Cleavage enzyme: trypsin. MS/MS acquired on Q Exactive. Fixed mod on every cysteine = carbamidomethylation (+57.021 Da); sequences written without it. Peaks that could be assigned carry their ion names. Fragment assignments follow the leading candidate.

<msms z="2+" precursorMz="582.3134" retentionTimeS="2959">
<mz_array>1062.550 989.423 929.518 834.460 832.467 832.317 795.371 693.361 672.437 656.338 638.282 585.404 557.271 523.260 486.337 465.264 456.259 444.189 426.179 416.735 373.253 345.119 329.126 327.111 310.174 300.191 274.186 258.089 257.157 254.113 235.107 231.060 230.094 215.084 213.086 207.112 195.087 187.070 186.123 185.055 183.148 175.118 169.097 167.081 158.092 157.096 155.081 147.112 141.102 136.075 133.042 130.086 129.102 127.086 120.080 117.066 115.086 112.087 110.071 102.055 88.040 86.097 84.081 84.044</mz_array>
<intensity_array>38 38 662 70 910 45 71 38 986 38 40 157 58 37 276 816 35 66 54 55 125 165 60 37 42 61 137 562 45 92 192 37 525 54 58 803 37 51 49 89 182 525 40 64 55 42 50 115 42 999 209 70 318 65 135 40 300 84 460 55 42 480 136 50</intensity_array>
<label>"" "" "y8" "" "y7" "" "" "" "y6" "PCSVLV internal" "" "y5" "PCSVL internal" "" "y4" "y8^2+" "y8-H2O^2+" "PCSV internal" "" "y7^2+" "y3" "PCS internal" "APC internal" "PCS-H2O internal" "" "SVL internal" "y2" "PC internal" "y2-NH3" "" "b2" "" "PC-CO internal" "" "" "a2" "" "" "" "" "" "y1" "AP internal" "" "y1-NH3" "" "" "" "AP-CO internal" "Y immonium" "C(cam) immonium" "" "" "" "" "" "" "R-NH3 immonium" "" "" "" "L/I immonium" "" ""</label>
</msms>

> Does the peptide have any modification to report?
None.

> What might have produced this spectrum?
YAPCSVLVVR
Conf.: high, 99%
Also possible: -

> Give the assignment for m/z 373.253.
The ion at m/z 373.253 is y3, corresponding to the last 3 residues (VVR), charge 1+.